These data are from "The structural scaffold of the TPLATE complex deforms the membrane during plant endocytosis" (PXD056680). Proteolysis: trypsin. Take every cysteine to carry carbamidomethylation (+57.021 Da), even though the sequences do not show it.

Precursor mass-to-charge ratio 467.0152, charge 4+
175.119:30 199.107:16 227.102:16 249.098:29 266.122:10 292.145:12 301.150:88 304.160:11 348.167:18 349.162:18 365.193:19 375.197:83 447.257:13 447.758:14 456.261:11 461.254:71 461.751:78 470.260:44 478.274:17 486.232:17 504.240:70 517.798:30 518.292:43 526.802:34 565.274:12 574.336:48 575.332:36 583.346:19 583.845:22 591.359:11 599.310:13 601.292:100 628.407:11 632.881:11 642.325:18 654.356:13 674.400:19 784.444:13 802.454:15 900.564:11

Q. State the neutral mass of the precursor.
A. Applying (m/z − 1.00728) × 4 yields 1864.032 Da.

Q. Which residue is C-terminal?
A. That is arginine (R).

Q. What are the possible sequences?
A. QHVIIPNHILVPEAER
Probability: 99%

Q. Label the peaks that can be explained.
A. 175.12 (y1); 199.11 (internal PE-CO); 227.10 (internal PE); 249.10 (b2-NH3); 266.12 (b2); 292.15 (y5-H2O++); 301.15 (y5++); 304.16 (y2); 348.17 (b3-NH3); 349.16 (internal PNH); 365.19 (b3); 375.20 (y3); 461.25 (b4-NH3); 461.75 (b8-NH3++); 470.26 (b8++); 478.27 (b4); 486.23 (y4-H2O); 504.24 (y4); 517.80 (b9-H2O++); 518.29 (b9-NH3++); 526.80 (b9++); 574.34 (b5-NH3); 575.33 (internal PNHIL); 583.35 (b10++); 583.85 (b10++ isotope); 591.36 (b5); 601.29 (y5); 632.88 (b11++); 674.40 (internal PNHILV); 784.44 (b7-H2O); 802.45 (b7)

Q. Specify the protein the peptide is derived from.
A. Flocculation protein (DUF1296) (At3g07660, Q0WUY5), residues 367 to 382; number of other genes with the same peptide: 3.

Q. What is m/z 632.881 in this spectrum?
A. The peak at m/z 632.881 is b11++: the first 11 residues (QHVIIPNHILV), charge 2+.